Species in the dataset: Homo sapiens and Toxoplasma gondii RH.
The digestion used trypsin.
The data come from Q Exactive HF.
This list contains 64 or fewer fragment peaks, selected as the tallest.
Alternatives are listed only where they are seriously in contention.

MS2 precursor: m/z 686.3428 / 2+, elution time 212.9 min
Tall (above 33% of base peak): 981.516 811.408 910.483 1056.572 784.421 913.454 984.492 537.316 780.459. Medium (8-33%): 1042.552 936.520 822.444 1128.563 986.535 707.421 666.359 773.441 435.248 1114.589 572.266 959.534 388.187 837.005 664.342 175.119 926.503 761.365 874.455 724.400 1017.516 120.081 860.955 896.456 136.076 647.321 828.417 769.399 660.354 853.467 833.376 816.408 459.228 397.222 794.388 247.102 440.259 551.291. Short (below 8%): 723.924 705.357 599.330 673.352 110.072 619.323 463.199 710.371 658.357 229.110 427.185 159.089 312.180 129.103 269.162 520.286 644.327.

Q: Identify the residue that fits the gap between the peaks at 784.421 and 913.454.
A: The gap equals 129.033 and corresponds to glutamate (E), which has a residue mass of 129.043.

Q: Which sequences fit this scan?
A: [-17.0265]-QYLAEVLMEHR - high

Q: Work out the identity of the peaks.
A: 175.119 [y(1)]; 312.180 [y(2)]; 572.266 [y(4)]; 784.421 [y(6)]; 913.454 [y(7)]; 984.492 [y(8)]; 388.187 [b(3)]; 459.228 [b(4)]; 110.072 [imm. H]; 136.076 [imm. Y]